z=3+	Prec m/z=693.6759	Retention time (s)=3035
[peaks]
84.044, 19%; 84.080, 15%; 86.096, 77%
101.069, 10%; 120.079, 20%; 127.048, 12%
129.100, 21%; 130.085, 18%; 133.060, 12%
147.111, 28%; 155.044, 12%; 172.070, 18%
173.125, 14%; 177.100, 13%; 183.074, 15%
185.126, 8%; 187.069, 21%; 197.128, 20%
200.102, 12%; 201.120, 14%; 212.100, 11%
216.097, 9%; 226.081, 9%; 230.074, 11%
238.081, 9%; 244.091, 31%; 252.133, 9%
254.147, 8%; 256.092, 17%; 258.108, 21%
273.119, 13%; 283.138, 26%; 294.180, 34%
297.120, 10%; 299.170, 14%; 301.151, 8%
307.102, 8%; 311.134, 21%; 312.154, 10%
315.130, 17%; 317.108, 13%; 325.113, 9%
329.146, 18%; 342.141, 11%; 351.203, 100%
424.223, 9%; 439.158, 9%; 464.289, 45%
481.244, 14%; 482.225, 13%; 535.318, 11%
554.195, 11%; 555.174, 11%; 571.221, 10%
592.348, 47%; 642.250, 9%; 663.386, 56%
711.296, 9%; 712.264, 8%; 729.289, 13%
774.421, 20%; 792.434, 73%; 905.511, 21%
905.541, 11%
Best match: GNTSNDASLADQIEAGAIGFK [confident]
Mods: none; Molecular formula: C87H139N25O34; Calculated mass: 2077.9916 Da; Intensity explained: 75%; Backbone bonds with an ion: 11 of 20; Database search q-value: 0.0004; Neutral mass: 2078.006 Da; Residues the ladder does not order: G1-N2, S4-Q12
Fragment assignments: imm. E-H2O = 84.044, imm. K-NH3 = 84.080, imm. L/I = 86.096, imm. Q = 101.069, imm. F = 120.079, y1-H2O = 129.100, y1-NH3 = 130.085, y1 = 147.111, b2-NH3 = 155.044, b2 = 172.070, int SL-CO = 173.125, int LA = 185.126, int DA = 187.069, int AGA = 200.102, int SL = 201.120, int NT = 216.097, int ND = 230.074, int DQ = 244.091, b3-NH3 = 256.092, int EAG = 258.108, b3 = 273.119, y2 = 294.180, int GAIG = 299.170, int ADQ = 315.130, int SND = 317.108, int EAGA = 329.146, b4-H2O = 342.141, y3 = 351.203, y4 = 464.289, y5 = 535.318, b6-H2O = 571.221, y6 = 592.348, b7-H2O = 642.250, y7 = 663.386, b8-H2O = 729.289, y8-H2O = 774.421, y8 = 792.434, y9 = 905.511

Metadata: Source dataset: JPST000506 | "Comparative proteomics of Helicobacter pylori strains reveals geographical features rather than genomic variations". Sample conditions: organism: Helicobacter pylori. Digest: trypsin.